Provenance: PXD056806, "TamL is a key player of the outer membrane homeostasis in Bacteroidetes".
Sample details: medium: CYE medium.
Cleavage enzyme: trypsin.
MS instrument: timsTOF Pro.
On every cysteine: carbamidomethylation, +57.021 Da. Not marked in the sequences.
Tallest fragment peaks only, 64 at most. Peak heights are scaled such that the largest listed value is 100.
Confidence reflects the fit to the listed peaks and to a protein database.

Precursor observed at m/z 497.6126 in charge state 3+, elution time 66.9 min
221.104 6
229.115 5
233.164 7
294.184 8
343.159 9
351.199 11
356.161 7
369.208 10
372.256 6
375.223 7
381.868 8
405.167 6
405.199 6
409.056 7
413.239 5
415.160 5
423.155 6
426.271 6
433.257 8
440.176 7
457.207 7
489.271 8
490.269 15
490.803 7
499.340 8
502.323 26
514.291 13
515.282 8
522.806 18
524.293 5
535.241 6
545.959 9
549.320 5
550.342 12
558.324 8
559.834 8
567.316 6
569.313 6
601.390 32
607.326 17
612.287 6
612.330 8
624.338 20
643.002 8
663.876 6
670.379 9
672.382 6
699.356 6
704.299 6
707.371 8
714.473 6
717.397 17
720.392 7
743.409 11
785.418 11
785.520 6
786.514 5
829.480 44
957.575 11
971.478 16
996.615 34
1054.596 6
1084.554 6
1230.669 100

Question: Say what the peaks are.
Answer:
375.223: y3 +DLK
489.271: y4 +N
829.480: y7 +LNL
957.575: y8 +K
522.806: y9++ +S
558.324: y10++ +A
1230.669: y11 +D
672.382: y12++ +L
514.291: y9-NH3++
549.320: y10-H2O++
607.326: y11-NH3++
233.164: a2
343.159: internal LND
457.207: internal NLND

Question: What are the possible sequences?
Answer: FLDASKLNLNDLK - 99%

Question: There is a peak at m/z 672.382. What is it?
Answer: You are looking at y12++ at m/z 672.382, which corresponds to the last 12 residues (LDASKLNLNDLK), charge 2+.

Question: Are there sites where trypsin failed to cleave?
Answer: 1: after K6.